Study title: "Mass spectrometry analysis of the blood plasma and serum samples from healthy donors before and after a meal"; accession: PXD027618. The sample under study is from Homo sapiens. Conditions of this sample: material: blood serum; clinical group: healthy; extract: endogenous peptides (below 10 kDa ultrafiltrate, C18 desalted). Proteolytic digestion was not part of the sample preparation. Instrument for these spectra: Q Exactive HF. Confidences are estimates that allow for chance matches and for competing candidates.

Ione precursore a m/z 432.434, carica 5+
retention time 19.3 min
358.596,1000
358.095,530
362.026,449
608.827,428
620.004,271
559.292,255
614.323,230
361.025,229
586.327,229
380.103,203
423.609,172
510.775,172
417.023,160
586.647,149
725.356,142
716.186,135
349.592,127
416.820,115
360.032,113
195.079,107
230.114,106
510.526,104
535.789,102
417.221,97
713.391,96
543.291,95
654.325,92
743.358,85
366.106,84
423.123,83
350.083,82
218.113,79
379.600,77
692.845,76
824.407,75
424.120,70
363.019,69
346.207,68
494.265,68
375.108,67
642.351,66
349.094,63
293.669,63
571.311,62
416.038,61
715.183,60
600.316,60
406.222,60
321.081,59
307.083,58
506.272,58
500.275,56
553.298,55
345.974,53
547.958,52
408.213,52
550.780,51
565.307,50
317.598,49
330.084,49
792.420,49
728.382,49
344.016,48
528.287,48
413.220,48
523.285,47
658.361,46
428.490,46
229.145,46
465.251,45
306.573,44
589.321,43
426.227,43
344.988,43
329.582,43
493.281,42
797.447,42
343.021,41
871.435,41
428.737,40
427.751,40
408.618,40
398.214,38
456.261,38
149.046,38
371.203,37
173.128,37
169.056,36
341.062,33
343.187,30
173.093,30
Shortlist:
* TQATVRDAVVGRPSMDKKAQ [99%]
Modified residues: none | Bond coverage: 9 of 19 | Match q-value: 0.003
Identified fragments: [(218.113, "y2"), (346.207, "y3"), (559.292, "y10++"), (608.827, "y11++"), (406.222, "y11+++"), (658.361, "y12++"), (553.298, "y15+++"), (586.327, "y16+++"), (620.004, "y17+++"), (230.114, "b2"), (229.145, "y4-NH3++"), (550.780, "y10-NH3++"), (600.316, "y11-NH3++"), (371.203, "internal VRD"), (398.214, "internal GRPS")]